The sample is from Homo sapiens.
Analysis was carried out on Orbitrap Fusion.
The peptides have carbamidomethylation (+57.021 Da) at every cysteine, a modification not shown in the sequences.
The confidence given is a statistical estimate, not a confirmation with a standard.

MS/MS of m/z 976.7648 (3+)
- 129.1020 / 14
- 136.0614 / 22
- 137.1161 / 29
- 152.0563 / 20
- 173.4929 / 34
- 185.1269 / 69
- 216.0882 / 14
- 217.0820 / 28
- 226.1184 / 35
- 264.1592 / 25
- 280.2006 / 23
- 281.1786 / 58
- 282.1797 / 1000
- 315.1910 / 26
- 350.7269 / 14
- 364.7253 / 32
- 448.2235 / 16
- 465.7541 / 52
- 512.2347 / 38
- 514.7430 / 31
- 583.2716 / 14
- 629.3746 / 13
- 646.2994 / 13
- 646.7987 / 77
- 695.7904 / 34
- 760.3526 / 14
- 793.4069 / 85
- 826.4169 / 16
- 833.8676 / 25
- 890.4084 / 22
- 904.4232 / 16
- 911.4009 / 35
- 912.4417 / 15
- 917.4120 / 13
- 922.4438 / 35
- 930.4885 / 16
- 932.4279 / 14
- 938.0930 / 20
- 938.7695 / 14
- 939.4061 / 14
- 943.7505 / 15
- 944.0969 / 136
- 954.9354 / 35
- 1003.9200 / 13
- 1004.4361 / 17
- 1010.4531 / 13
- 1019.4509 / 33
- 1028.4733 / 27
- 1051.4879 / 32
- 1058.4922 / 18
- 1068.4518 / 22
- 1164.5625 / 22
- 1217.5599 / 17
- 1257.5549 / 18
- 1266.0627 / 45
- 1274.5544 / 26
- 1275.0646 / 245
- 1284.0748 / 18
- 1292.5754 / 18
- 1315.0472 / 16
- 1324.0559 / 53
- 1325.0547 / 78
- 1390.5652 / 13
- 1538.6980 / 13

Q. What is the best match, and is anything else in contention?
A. R[+10.0083]LGR[+10.0083]GS[+79.9663]VSDCSDGTSELEEPLGEDPR[+10.0083]
Reliability: 0.98

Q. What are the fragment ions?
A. 185.1269 -> y1; 282.1797 -> y2; 583.2716 -> y5; 793.4069 -> y7; 922.4438 -> y8; 1051.4879 -> y9; 1164.5625 -> y10; 1538.6980 -> y14; 1325.0547 -> y24^2; 280.2006 -> b2; 826.4169 -> b7; 1028.4733 -> b9; 514.7430 -> b9^2; 1390.5652 -> b12; 695.7904 -> b12^2; 939.4061 -> b17^2; 1003.9200 -> b18^2; 1068.4518 -> b19^2; 1324.0559 -> b24^2; 904.4232 -> y8-H2O; 629.3746 -> b6-H3PO4; 315.1910 -> b6-H3PO4^2; 364.7253 -> b7-H3PO4^2; 448.2235 -> b8-H2O^2; 930.4885 -> b9-H3PO4; 1010.4531 -> b9-H2O; 465.7541 -> b9-H3PO4^2; 1292.5754 -> b12-H3PO4; 646.7987 -> b12-H3PO4^2; 833.8676 -> b16-H3PO4^2; 890.4084 -> b17-H3PO4^2; 954.9354 -> b18-H3PO4^2; 1019.4509 -> b19-H3PO4^2; 1217.5599 -> b23-H3PO4^2; 1275.0646 -> b24-H3PO4^2; 1315.0472 -> b24-H2O^2; 944.0969 -> precursor-H3PO4^3; 217.0820 -> internal SE; 512.2347 -> internal PLGED; 1004.4361 -> b18^2 M+1